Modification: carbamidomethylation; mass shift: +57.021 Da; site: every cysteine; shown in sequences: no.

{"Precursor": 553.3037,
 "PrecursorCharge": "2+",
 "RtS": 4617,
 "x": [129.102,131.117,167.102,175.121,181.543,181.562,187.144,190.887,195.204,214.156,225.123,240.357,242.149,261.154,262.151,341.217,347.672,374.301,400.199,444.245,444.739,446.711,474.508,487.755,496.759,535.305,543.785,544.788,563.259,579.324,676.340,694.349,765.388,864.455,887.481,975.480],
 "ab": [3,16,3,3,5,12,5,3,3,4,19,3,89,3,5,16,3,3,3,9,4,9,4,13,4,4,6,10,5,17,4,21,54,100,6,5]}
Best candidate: LQVADGFISR
Probability: 99%
Competing matches: -
Modifications: none
Elemental formula: C49H80N14O15
Monoisotopic mass: 1104.5928 Da
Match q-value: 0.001
Residues the ladder does not order: G6-I8
What each peak is: 175.121 = y1+, 262.151 = y2+, 579.324 = y5+, 694.349 = y6+, 765.388 = y7+, 864.455 = y8+, 496.759 = y9++, 242.149 = b2+, 341.217 = b3+, 676.340 = y6-H2O+, 975.480 = y9-NH3+, 487.755 = y9-H2O++, 225.123 = b2-NH3+, 214.156 = a2+, 544.788 = p-NH3++

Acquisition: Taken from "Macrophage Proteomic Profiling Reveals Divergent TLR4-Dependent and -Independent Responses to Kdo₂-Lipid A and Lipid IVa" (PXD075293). This one is from Mus musculus. Immortalized mouse bone-marrow-derived macrophages were stimulated with hexa-acylated Kdo2-lipid A or tetra-acylated lipid IVa extracellularly, by transfection, or by Pam3CSK4 priming followed by transfection (non-canonical inflammasome stimulation), and profiled by label-free proteomics. These runs are a pilot comparing acyloxyacyl hydrolase (AOAH) knockout and wild-type macrophages under double stimulation with Kdo2-lipid A. The sample: strain: immortalized bone-marrow-derived macrophages (iBMDM); material: cells; genotype: AOAH knockout; treatment: Pam3CSK4 priming then transfected Kdo2-lipid A (double stimulation); time: 6 h priming then 24 h transfection. Proteolysis was carried out with trypsin. Tandem mass spectra were obtained on LTQ Orbitrap Elite by means of HCD fragmentation.